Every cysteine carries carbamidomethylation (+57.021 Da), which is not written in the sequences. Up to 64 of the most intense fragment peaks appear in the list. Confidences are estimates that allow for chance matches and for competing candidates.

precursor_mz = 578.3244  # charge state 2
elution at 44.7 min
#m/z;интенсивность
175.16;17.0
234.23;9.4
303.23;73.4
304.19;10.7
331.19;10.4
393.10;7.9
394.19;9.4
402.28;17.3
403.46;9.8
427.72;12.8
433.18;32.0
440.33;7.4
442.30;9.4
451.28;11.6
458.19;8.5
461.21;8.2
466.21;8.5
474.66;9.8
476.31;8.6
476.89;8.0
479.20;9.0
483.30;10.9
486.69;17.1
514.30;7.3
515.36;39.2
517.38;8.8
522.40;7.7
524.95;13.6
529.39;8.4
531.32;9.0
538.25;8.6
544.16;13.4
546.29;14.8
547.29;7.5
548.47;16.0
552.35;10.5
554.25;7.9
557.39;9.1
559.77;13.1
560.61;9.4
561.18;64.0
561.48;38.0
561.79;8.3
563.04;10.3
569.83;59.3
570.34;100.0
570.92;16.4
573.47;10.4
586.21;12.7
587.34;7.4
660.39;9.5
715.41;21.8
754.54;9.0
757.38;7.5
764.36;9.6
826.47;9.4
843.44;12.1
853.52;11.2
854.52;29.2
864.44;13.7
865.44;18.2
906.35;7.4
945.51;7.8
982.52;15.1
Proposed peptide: LAEQQALVGAR 0.98
PTMs: none; Molecular formula: C49H86N16O16; Calculated mass: 1154.6408 Da; Species: Prymnesium parvum; Precursor neutral mass: 1154.634 Da; Order taken from the database: L1-Q4, G9-A10
Identified fragments:
| m/z | ion |
|---|---|
| 570.34 | b5 |
| 303.23 | y3 |
| 515.36 | y5 |
| 402.28 | y4 |
| 175.16 | y1 |
| 853.52 | b8 |
| 552.35 | b5-H2O |
| 442.30 | b4 |
| 754.54 | b7 |

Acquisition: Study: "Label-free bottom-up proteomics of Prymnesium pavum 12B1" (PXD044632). Organism: Prymnesium parvum. Sample details: strain: 12B1; material: lyophilized cell pellet; extract: tryptic peptides (urea/SDS lysate). The sample was digested using trypsin. Note that the data were acquired on Orbitrap Fusion with CID fragmentation. Fragment tolerance: 0.5 m/z.